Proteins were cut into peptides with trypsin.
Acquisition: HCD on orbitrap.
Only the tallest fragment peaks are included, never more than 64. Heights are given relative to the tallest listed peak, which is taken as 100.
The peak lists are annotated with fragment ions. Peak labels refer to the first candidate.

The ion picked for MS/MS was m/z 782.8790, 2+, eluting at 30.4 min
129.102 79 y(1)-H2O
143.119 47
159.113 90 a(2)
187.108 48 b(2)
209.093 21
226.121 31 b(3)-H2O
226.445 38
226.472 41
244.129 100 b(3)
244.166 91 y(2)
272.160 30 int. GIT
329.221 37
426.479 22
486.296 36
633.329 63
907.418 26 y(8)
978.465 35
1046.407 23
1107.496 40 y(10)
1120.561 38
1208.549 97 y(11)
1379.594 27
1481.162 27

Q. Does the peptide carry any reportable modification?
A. No, none.

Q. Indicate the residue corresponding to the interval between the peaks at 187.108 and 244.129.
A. Peak-to-peak difference 57.021; matches glycine (G), residue mass 57.021.

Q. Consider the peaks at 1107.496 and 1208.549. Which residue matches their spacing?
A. Between the peaks lies a gap of 101.053, matching threonine (T), for which the residue mass is 101.048.

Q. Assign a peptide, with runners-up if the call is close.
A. {"SVGITEANSAEFDPK": "99%"}